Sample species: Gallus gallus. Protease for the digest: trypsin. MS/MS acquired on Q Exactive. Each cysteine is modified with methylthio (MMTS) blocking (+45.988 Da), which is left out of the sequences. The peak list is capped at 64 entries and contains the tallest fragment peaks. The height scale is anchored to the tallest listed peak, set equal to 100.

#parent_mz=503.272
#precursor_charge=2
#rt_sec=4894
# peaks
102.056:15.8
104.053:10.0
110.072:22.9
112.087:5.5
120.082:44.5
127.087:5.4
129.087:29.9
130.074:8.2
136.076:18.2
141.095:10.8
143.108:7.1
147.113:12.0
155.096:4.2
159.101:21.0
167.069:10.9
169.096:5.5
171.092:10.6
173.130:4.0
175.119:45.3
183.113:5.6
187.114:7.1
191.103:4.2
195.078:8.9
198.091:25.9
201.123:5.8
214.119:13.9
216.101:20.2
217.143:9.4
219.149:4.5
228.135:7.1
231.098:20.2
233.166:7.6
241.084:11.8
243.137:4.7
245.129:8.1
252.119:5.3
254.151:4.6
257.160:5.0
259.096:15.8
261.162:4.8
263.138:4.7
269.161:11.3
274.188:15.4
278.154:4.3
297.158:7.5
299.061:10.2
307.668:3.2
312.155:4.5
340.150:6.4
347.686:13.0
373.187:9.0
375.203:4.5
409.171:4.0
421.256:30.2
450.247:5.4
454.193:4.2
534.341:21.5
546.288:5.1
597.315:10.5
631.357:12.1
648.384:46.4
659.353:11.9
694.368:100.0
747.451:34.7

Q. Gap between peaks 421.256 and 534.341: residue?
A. That is a gap of 113.085, so it matches leucine or isoleucine (L/I) (residue mass 113.084).

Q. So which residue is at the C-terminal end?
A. Arginine (R)

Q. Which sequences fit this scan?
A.
1. EEVNLFVR [99%]

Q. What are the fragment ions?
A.
ion	m/z
y1	175.119
y2	274.188
y3	421.256
y4	534.341
y5	648.384
y6	747.451
b2	259.096
y2-NH3	257.160
y5-NH3	631.357
b2-H2O	241.084
b3-H2O	340.150
b4-H2O	454.193
a1	102.056
a2	231.098
int NLF	375.203
imm R-NH3	112.087
imm F	120.082